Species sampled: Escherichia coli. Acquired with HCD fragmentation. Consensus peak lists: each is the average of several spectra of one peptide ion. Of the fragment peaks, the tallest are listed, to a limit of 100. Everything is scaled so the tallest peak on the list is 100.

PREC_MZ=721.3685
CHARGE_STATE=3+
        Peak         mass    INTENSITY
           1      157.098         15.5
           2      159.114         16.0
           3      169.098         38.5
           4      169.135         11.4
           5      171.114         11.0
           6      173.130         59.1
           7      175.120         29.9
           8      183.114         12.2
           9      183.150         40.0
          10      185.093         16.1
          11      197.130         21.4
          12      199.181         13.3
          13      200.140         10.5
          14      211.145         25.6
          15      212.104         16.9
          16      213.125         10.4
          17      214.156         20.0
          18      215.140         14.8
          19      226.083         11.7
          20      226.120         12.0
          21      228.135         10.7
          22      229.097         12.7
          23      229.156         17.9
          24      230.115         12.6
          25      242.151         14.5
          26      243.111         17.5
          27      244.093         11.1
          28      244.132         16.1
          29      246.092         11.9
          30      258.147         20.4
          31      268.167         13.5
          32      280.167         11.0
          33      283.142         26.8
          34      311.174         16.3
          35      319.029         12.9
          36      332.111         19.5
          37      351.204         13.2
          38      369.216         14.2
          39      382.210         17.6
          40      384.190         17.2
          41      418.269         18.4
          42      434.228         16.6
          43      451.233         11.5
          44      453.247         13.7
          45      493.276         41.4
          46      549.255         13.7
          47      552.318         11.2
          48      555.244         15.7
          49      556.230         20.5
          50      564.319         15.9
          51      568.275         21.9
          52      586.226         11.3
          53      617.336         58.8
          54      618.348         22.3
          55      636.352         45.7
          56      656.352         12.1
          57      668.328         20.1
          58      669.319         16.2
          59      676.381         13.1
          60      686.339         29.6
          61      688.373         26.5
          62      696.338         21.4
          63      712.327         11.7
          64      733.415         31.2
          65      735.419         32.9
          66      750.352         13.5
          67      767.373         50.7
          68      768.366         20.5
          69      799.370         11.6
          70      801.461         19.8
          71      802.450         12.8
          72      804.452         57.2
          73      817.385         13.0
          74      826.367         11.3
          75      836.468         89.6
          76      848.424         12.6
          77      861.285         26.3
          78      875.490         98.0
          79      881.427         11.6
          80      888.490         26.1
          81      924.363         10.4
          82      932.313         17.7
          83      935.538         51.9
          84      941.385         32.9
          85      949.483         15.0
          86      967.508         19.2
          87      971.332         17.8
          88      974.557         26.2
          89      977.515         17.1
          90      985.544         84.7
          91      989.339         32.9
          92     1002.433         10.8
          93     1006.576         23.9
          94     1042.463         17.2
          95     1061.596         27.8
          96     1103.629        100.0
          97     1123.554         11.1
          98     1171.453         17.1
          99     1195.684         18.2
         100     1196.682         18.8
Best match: QLTDDLMNQPAVTVTNFVR (good) or QITDDLMNQPAVTVTNFVR (speculative)
Matched intensity: 26% | Cleavages seen: 10 of 18 | Order taken from the database: Q1-L2, T3-L6, N8-Q9, T15-V18
Matched peaks for the first candidate:
1103.629  y10
836.468  y7
935.538  y8
636.352  y5
735.419  y6
175.120  y1
686.339  b6
1006.576  y9
556.230  b5-NH3
668.328  b6-H2O
214.156  a2
332.111  int. TDD
1042.463  b9-NH3
669.319  b6-NH3
555.244  b5-H2O
242.151  b2
369.216  int. PAVT
268.167  int. PAV
817.385  b7
799.370  b7-H2O
552.318  y10²⁺